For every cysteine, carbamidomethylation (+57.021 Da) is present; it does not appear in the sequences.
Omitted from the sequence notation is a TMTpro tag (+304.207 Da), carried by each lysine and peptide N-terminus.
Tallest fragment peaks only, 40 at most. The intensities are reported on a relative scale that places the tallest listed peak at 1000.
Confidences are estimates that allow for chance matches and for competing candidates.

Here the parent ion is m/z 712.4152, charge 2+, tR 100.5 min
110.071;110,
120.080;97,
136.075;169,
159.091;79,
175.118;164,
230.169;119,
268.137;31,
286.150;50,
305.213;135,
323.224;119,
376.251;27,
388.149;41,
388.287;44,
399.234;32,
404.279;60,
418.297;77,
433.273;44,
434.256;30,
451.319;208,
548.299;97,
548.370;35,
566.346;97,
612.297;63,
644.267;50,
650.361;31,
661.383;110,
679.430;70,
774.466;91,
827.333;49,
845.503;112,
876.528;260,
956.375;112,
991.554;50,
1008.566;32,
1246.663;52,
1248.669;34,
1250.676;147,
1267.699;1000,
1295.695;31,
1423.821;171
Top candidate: QDLLAYLQR, probability 99%
Modifications: only the fixed ones
Matched intensity: 36%
Backbone bonds with an ion: 7 of 8
What each peak is: 136.08 is immonium Y | 175.12 is y1 | 286.15 is y2-NH3 | 305.21 is whole tag | 399.23 is y3-NH3 | 433.27 is b1 | 548.30 is b2 | 650.36 is y5 | 661.38 is b3 | 774.47 is b4 | 845.50 is b5 | 876.53 is y7 | 991.55 is y8 | 1008.57 is b6 | 1423.82 is precursor

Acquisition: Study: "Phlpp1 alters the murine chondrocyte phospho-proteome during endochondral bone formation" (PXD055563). The sample was taken from Mus musculus. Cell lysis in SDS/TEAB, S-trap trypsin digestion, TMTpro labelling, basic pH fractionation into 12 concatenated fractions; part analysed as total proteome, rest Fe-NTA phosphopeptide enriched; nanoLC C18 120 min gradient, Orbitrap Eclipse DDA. The protein sample was treated with trypsin for digestion.